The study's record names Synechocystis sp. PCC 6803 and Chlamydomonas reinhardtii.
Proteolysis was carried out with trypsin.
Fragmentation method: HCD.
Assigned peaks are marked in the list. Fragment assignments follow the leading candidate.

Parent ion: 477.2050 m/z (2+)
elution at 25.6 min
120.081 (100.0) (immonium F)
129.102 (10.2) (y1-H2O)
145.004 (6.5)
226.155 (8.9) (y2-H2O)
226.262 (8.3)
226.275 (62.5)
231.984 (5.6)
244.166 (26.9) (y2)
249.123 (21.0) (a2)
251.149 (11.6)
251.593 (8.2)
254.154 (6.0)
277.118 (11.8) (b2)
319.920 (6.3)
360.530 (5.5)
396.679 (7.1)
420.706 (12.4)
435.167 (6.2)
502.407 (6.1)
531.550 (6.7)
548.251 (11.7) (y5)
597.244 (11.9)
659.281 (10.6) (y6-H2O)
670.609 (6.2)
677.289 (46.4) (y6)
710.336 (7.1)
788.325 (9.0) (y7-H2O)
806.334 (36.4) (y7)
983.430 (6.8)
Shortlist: {"FEEC(cam)SGPK": "99%"}
Modified residues: carbamidomethylation on C4 | Elemental formula: C40H60N10O15S | Bond coverage: 4 of 7 | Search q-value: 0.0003 | Observed mass: 952.395 Da | Residues the ladder does not order: C4-G6, P7-K8